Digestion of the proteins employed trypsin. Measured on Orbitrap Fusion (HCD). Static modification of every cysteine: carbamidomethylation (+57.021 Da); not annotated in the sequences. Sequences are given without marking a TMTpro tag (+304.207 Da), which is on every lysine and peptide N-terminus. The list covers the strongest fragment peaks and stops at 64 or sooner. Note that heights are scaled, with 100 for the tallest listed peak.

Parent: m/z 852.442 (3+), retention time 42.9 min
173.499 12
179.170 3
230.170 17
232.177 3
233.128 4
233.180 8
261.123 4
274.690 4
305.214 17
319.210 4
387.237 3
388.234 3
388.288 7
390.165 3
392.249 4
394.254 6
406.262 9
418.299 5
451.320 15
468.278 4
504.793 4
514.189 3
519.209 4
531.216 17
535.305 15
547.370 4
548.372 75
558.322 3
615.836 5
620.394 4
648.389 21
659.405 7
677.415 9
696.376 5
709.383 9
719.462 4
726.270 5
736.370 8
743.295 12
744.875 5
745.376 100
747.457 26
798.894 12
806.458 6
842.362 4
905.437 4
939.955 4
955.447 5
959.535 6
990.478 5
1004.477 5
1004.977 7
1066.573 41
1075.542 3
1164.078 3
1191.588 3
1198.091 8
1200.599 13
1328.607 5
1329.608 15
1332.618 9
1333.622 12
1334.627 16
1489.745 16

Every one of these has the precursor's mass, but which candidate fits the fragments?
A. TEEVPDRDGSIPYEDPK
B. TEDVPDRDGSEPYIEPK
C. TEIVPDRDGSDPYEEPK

Answer: C

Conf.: 99%
Matched peaks: 233.128: internal PY-CO, 261.123: internal PY, 274.690: y2++, 305.214: cleaved tag, 390.165: internal PYE, 406.262: b1, 451.320: y1, 519.209: internal PYEE, 535.305: b2, 548.372: y2, 558.322: b7++, 615.836: b8++, 620.394: a3, 648.389: b3, 659.405: y3-H2O, 677.415: y3, 719.462: a4, 736.370: b11-H2O++, 745.376: b11++, 747.457: b4, 798.894: y11++, 806.458: y4, 939.955: b14++, 959.535: b6, 1004.477: b15++, 1004.977: b15++ isotope, 1066.573: y6, 1489.745: b11